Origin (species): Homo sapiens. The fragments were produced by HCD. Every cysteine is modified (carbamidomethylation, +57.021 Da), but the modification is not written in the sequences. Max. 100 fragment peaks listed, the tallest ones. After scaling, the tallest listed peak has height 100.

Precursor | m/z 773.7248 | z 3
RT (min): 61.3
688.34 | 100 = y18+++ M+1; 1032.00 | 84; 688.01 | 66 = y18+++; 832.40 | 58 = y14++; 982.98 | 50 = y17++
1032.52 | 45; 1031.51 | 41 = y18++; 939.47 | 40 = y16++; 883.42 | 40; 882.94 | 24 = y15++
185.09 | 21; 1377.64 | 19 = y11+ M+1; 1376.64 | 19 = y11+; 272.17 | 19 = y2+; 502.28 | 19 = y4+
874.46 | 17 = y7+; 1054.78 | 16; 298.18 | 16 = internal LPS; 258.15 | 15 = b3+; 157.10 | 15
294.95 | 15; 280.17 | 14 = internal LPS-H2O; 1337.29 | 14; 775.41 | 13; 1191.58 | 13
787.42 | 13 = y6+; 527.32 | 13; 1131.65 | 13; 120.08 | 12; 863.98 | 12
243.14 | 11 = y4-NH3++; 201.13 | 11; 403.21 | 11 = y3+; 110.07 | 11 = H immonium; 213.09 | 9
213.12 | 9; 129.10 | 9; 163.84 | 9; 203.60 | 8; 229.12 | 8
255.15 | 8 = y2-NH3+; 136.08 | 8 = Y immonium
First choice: SGLPSLTSSLYSDHSWVVMPR
Estimated confidence: 99%
Could also be: nothing close
Mods: none
Monoisotopic mass: 2318.1365 Da
Protein: Stromal interaction molecule 2 (STIM2, Q9P246)
Precursor neutral mass: 2318.153 Da
Order taken from the database: S1-L3, S8-L10, Y11-H14, W16-V17, P20-R21